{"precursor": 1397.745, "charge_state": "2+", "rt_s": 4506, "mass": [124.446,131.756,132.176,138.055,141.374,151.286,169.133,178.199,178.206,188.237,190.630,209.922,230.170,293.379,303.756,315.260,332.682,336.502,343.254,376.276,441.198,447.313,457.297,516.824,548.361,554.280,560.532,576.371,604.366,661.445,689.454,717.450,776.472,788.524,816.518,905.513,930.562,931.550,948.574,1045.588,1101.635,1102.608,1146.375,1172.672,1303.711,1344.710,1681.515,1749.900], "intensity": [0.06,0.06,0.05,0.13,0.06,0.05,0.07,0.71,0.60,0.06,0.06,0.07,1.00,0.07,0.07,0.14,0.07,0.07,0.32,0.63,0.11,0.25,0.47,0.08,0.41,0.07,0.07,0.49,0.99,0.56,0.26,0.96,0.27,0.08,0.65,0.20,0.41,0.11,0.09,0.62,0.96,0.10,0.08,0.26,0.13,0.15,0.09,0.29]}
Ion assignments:
* 376.276 = y1 +K[TMT6plex]
* 447.313 = y2 +A
* 548.361 = y3 +T
* 661.445 = y4 +I
* 776.472 = y5 +D
* 905.513 = y6 +E
* 1101.635 = y8 +PV
* 1172.672 = y9 +A
* 1303.711 = y10 +M
* 1749.900 = y15
* 343.254 = b1 +[TMT6plex]-I
* 457.297 = b2 +N
* 604.366 = b3 +F
* 717.450 = b4 +L
* 816.518 = b5 +V
* 930.562 = b6 +N
* 1045.588 = b7 +N[Deamidated]
* 1102.608 = b8 +G
* 1344.710 = b11 +GGQ
* 315.260 = a1
* 576.371 = a3
* 689.454 = a4
* 788.524 = a5
* 441.198 = int PVED
* 554.280 = int PVEDI
* 230.170 = tag ion
Peptide: [TMT6plex]-INFLVNN[Deamidated]GGGQFMAPVEDITAK[TMT6plex] (98%)
Modifications: a TMT 6/10/11-plex tag on the N-terminus, deamidation on N7 and a TMT 6/10/11-plex tag on K22
Calculated mass: 2793.4777 Da
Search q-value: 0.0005
Stretches of unproven order: G9-Q11, P15-V16

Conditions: The biological source of the sample is Mus musculus. Sample details: run type: fraction series; material: liver; genotype: Hlcs floxed; time: 24 h fasted; tmt mix: eGFP-injected control and iCre-injected Hlcs liver knockout; fraction: 10. The sample was digested using trypsin. The measurements used Orbitrap Fusion Lumos as the mass spectrometer and HCD for fragmentation.